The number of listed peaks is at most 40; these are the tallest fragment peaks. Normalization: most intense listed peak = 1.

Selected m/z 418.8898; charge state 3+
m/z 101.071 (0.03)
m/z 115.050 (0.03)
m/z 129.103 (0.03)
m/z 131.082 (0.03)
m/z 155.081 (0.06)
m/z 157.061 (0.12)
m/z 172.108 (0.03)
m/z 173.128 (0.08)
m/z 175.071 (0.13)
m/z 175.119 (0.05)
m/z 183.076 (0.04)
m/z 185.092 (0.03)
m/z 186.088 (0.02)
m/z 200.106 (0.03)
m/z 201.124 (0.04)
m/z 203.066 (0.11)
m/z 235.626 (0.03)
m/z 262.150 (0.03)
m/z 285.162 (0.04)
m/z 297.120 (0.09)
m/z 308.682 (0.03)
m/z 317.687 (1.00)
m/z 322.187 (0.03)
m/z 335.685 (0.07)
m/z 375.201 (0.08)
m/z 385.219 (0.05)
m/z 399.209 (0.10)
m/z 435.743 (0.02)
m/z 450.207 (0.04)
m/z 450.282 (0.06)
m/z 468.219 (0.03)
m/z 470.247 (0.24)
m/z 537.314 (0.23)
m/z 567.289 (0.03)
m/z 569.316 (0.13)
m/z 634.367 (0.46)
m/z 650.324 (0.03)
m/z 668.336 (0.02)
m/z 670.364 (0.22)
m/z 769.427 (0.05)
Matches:
* QANATVTVAHSR 0.99
Elemental formula: C51H87N19O18
Calculated monoisotopic mass: 1253.6476 Da
Mass error: -0.1 ppm
Bond coverage: 8 of 11
Taxon: Akkermansia muciniphila
Measured neutral mass: 1253.648 Da
Peaks accounted for: y4 = 470.247, y6 = 670.364, y5 = 569.316, y3 = 399.209, b3-NH3 = 297.120, y6^2+ = 335.685, y1 = 175.119, y7^2+ = 385.219, y7 = 769.427, b2-NH3 = 183.076, y5^2+ = 285.162, y2 = 262.150, b6-H2O = 567.289, a2 = 172.108, y4^2+ = 235.626, b5-H2O = 468.219, a1 = 101.071, b7-H2O = 668.336, y8^2+ = 435.743

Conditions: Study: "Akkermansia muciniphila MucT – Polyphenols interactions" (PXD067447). The sample was sourced from Akkermansia muciniphila ATCC BAA-835. Digestion protease: trypsin. Instrument used: Orbitrap Exploris 480. Fragmentation used: HCD.